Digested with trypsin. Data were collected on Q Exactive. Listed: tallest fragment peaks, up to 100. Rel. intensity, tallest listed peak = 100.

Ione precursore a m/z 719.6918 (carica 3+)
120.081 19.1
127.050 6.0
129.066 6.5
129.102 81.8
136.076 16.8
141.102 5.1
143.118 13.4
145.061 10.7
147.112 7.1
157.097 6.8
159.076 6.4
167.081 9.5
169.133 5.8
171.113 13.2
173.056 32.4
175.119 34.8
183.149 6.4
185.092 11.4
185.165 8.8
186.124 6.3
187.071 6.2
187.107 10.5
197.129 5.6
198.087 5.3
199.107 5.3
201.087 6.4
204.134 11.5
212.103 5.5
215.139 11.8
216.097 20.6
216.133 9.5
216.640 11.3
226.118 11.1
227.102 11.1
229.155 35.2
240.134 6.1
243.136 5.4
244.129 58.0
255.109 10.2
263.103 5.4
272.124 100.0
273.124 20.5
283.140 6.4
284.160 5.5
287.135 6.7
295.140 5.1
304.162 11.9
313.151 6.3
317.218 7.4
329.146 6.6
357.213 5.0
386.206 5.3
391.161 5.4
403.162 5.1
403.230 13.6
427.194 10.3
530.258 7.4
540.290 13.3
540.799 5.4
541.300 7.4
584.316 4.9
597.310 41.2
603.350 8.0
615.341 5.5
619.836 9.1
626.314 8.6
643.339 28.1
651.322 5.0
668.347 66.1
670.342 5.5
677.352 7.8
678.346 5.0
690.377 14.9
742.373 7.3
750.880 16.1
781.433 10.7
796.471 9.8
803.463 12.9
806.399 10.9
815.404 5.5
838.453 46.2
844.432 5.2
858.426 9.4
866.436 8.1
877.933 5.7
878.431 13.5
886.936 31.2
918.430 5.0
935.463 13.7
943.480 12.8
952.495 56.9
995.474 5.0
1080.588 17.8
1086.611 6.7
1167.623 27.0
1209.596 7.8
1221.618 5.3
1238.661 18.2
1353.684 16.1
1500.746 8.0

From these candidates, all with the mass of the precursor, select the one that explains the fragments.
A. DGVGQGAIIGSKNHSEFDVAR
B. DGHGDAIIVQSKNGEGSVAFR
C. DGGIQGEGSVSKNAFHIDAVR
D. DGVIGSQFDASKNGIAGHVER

D fits best.

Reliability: very high
Matched peaks:
* 120.081 = immonium F
* 129.066 = internal-AG
* 129.102 = internal-GV-CO
* 143.118 = internal-IG-CO
* 145.061 = a2
* 157.097 = internal-GV
* 159.076 = internal-AS
* 171.113 = internal-IG
* 173.056 = b2
* 175.119 = y1
* 187.071 = internal-DA
* 198.087 = internal-SQ-H2O
* 216.097 = internal-SQ
* 216.133 = internal-SK
* 244.129 = a3
* 263.103 = internal-FD
* 272.124 = b3
* 287.135 = y2-NH3
* 304.162 = y2
* 357.213 = internal-VIGS
* 386.206 = y3-NH3
* 391.161 = internal-QFD
* 403.230 = y3
* 540.290 = y4
* 540.799 = y10++
* 584.316 = y11++
* 597.310 = y5
* 619.836 = y12++
* 651.322 = y6-NH3
* 668.347 = y6
* 677.352 = y13++
* 742.373 = y14-NH3++
* 750.880 = y14++
* 781.433 = y7
* 806.399 = y15-NH3++
* 838.453 = y8
* 858.426 = y16++
* 877.933 = b18++
* 878.431 = y17-NH3++
* 886.936 = y17++
* 935.463 = y9-NH3
* 943.480 = y18++
* 952.495 = y9
* 1080.588 = y10
* 1167.623 = y11
* 1238.661 = y12
* 1353.684 = y13
* 1500.746 = y14